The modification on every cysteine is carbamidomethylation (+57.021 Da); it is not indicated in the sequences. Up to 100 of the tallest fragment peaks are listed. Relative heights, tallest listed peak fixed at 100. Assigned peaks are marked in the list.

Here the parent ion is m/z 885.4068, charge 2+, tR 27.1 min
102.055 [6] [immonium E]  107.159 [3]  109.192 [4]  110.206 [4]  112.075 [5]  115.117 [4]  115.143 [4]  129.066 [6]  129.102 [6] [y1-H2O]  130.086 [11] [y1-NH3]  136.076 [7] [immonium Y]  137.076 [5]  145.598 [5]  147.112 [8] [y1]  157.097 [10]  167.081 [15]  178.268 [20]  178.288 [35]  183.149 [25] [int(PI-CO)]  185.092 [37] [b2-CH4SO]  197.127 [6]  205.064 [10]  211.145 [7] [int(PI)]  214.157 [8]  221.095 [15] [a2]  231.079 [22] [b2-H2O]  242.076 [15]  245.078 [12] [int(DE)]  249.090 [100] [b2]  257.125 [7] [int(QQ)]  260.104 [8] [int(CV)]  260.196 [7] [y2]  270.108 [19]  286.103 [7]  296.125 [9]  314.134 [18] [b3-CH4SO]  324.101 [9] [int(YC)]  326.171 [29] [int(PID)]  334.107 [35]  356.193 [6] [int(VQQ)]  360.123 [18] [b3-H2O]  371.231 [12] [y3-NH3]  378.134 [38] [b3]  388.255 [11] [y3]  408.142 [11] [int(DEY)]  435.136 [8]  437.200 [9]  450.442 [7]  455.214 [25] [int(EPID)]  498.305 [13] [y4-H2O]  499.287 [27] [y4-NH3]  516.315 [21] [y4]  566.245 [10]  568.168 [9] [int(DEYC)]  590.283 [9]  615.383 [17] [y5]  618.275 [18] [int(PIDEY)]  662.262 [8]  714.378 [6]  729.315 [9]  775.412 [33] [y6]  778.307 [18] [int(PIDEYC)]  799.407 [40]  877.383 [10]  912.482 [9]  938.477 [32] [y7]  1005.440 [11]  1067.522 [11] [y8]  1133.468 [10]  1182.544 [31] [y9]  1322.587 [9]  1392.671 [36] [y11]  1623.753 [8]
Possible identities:
1. M(ox)TEPIDEYCVQQLK	0.99
Calculated mass: 1768.8012 Da | Error: -1.2 ppm | Intensity explained: 65% | Cleavages seen: 11 of 13 | Order not shown by the fragments: M1-T2, P4-I5

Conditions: Material from Homo sapiens was analysed. The study asks how leader and follower cell subpopulations, isolated from a collectively invading cancer cell population by image-guided selection (SaGA), communicate during cooperative invasion. Conditioned media from the two subpopulations were compared by label-free proteomics to define differences in their secreted proteins. Recorded for this sample: material: conditioned medium; strain: leader subpopulation. The digest was prepared with trypsin. MS instrument: Thermo Orbitrap Fusion Lumos Tribrid | fragmentation: HCD.